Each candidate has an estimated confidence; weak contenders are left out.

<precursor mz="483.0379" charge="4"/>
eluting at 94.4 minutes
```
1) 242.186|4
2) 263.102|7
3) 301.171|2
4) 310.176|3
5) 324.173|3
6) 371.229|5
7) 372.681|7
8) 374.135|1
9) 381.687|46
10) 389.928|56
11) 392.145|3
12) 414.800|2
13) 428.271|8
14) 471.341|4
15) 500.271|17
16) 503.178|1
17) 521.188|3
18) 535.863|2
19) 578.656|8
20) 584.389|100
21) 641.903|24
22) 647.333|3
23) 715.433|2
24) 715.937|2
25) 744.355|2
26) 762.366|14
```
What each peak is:
y7^2+ 414.800
y8^2+ 471.341
y9^2+ 535.863
y10^2+ 584.389
y10^3+ 389.928
y11^2+ 641.903
y11^3+ 428.271
y12^2+ 715.433
b2 242.186
b3 371.229
b4 500.271
b5 647.333
b5^2+ 324.173
b6 762.366
b6^2+ 381.687
b6-18 744.355
b6-18^2+ 372.681
int(FD) 263.102
int(EFD-18) 374.135
int(EFD) 392.145
int(EEFD) 521.188
y12^2+ isotope 715.937
ID: KLEEFDPELLTLIIKK
How sure: 0.99
Modifications: none
Calculated mass: 1928.1234 Da
Mass error: -0.5 ppm
Bonds covered: 8 of 15
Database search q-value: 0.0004
Neutral mass: 1928.122 Da

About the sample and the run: Experimental condition: organism: acid mine drainage microbial community; material: biofilm; time: time point 0; setting: laboratory bioreactor, 40 °C, aerobic. The peptides come from proteins digested with trypsin. Instrument and fragmentation method: LTQ Orbitrap Velos, CID.